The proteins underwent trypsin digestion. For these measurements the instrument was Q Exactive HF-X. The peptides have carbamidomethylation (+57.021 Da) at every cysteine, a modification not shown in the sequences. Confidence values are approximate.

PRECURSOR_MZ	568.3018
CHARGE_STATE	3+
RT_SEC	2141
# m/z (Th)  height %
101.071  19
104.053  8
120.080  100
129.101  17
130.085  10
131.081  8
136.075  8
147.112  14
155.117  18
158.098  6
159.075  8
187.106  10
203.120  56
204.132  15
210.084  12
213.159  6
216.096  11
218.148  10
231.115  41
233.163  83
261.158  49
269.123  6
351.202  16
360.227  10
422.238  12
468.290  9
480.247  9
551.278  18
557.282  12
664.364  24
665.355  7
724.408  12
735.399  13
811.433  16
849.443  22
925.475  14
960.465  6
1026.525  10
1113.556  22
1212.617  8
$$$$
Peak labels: 120.080 (Imm-F), 233.163 (a(2)), 203.120 (internal-VM-CO), 261.158 (b(2)), 231.115 (internal-VM), 1113.556 (y(11)), 101.071 (Imm-Q), 129.101 (y(1)-H2O), 811.433 (y(8)), 147.112 (y(1)), 925.475 (y(9)), 724.408 (y(7)), 557.282 (y(11)²⁺), 216.096 (internal-TN), 218.148 (y(2)), 187.106 (internal-VS), 360.227 (b(3)), 130.085 (y(1)-NH3), 1026.525 (y(10)), 468.290 (y(4)), 104.053 (Imm-M), 1212.617 (y(12)), 213.159 (internal-LV)
Suggested sequence: FLVMVSTNSGAQHIAK - confident
Molecular formula: C75H123N21O22S; Monoisotopic mass: 1701.8872 Da; Precursor error: -2.1 ppm; Matched intensity: 73%; Backbone bonds with an ion: 11 of 15; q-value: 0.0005; Stretches of unproven order: F1-L2, G10-Q12, H13-I14
Likely co-fragmented peptide: ASQNALEAFGK, charge 2, m/z 568.29; its peaks: 159.075 (b(2)), 204.132 (y(2)), 351.202 (y(3)), 422.238 (y(4)), 551.278 (y(5)), 664.364 (y(6)), 735.399 (y(7)), 849.443 (y(8))